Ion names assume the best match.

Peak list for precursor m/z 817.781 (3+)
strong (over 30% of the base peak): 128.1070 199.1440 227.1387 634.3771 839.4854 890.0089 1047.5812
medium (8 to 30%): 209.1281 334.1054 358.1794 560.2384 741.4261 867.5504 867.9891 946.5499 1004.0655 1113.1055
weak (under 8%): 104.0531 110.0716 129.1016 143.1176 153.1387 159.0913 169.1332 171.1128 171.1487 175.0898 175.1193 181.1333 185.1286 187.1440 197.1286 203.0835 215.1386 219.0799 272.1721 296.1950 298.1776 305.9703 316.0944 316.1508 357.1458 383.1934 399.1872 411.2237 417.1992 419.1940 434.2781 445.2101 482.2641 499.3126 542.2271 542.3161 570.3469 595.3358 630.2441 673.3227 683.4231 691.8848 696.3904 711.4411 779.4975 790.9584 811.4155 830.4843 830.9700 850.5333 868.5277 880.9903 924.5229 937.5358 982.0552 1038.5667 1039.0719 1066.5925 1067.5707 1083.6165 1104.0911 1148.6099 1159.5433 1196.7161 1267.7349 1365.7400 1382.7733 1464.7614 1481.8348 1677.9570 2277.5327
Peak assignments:
175.12 → y1+
272.17 → y2+
499.31 → y4+
570.35 → y5+
683.42 → y6+
867.55 → y8+
434.28 → y8++
1083.62 → y10+
542.32 → y10++
1196.72 → y11+
1267.73 → y12+
634.38 → y12++
1382.77 → y13+
691.88 → y13++
1481.83 → y14+
741.43 → y14++
790.96 → y15++
1677.96 → y16+
839.49 → y16++
890.01 → y17++
946.55 → y18++
1004.07 → y19++
1047.58 → y20++
1113.11 → y21++
1148.61 → y22++
227.14 → b2+
358.18 → b3+
445.21 → b4+
560.24 → b5+
673.32 → b6+
850.53 → y8-NH3+
1066.59 → y10-NH3+
1365.74 → y13-NH3+
830.48 → y16-H2O++
830.97 → y16-NH3++
937.54 → y18-H2O++
1038.57 → y20-H2O++
1039.07 → y20-NH3++
1104.09 → y21-H2O++
209.13 → b2-H2O+
542.23 → b5-H2O+
128.11 → a1+
199.14 → a2+
169.13 → int(PV-CO)
175.09 → int(AM-CO)
185.13 → int(AI)
187.14 → int(LT-CO)
197.13 → int(PV)
203.08 → int(AM)
215.14 → int(LT)
219.08 → int(MS)
296.20 → int(PVV)
298.18 → int(TPV)
316.09 → int(MSD-H2O)
316.15 → int(SDL)
334.11 → int(MSD)
411.22 → int(PVVD)
417.20 → int(SDLT)
482.26 → int(PVVDA)
104.05 → imm(M)
Leading candidate: (ac)-LAMSDLTPVVDAITDALLAARPR
Chance of being right: 90%
Mods: acetylation on the N-terminus | Calculated mass: 2450.3203 Da | Share of listed intensity explained: 91% | Backbone bonds with an ion: 19 of 22 | From protein: 11-beta-hydroxysteroid dehydrogenase type 2 (HSD11B2, P80365) | Position in protein: 313-335 | Protein's organism: Homo sapiens | Measured neutral mass: 2450.321 Da | Order not shown by the fragments: T14-D15, A16-L17, A20-R21

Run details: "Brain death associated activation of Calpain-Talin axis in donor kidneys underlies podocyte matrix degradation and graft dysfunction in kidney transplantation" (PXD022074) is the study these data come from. The sample is from Homo sapiens. Conditions of this sample: run type: fraction series; material: kidney cortex biopsy, pooled; fraction: gel slice 15. Digestion enzyme: trypsin. Instrument of acquisition: Q Exactive HF.